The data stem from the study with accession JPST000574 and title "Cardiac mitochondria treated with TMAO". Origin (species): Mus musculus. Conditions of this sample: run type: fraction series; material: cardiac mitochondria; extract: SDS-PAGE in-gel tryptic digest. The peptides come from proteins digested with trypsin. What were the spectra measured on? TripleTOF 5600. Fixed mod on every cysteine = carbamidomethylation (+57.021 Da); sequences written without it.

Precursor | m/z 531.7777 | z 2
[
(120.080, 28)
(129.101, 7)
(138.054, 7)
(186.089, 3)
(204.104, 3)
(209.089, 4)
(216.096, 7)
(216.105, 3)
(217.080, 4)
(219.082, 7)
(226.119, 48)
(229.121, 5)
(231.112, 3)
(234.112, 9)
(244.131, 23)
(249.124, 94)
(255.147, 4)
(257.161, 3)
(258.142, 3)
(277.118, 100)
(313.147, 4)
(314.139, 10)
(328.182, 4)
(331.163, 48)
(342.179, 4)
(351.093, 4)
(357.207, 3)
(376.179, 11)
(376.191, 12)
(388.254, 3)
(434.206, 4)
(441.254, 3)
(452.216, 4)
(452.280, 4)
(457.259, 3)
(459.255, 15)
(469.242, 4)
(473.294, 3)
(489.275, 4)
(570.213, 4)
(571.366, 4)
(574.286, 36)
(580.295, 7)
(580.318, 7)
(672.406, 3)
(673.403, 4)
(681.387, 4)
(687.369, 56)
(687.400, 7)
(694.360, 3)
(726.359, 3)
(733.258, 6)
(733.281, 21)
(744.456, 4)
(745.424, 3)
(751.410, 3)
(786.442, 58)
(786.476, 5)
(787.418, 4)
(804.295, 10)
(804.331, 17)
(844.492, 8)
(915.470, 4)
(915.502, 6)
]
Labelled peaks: y2 +QS at 234.112, y3 +P at 331.163, y4 +K at 459.255, y5 +D at 574.286, y6 +I at 687.369, y7 +V at 786.442, y8 +E at 915.470, b2 +FE at 277.118, b3 +V at 376.191, b4 +I at 489.275, y2-H2O at 216.096, y2-NH3 at 217.080, y3-H2O at 313.147, y3-NH3 at 314.139, y4-H2O at 441.254, a2 at 249.124, internal PQ at 226.119, internal EV at 229.121, internal DK at 244.131, internal DKPQ at 469.242, F immonium at 120.080
Best candidate: FEVIDKPQS
Estimated confidence: high
Modifications: none | Backbone bonds with an ion: 7 of 8 | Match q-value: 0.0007 | Protein match: ATP synthase peripheral stalk subunit F6, mitochondrial (Atp5pf, P97450) | Residues: 100-108 | Species: Mus musculus